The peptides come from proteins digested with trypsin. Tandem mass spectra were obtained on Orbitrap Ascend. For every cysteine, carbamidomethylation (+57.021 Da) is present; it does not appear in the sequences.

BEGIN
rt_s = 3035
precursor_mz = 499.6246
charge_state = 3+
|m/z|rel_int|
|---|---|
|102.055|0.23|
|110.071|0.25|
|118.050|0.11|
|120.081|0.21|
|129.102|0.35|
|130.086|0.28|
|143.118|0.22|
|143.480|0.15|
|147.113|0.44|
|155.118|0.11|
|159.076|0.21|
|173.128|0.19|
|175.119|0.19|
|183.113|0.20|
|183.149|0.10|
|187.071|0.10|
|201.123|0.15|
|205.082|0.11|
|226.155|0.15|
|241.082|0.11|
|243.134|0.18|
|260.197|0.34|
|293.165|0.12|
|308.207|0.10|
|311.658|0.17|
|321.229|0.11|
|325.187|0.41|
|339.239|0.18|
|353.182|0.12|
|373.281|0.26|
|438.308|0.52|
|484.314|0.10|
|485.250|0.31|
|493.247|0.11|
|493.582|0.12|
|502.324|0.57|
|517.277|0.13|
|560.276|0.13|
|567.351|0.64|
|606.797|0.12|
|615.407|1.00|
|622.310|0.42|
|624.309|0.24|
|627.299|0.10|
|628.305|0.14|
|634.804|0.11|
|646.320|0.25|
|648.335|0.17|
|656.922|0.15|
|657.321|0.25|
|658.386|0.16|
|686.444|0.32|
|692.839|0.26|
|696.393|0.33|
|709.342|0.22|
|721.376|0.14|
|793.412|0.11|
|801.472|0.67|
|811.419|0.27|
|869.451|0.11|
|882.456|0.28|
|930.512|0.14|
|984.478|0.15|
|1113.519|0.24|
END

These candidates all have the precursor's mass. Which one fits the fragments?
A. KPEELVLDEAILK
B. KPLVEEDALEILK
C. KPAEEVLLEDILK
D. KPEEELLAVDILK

The answer is KPLVEEDALEILK, option B.

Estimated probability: 99%
Ions assigned: y1 at 147.113, y2 at 260.197, y3 at 373.281, y4 at 502.324, y5 at 615.407, y5++ at 308.207, y6 at 686.444, y7 at 801.472, y8 at 930.512, b2 at 226.155, b3 at 339.239, b4 at 438.308, b5 at 567.351, b6 at 696.393, b7 at 811.419, b8 at 882.456, y1-H2O at 129.102, y1-NH3 at 130.086, y4-H2O at 484.314, b3-H2O at 321.229, b7-H2O at 793.412, int(DA-CO) at 159.076, int(DA) at 187.071, int(LE) at 243.134, immonium E at 102.055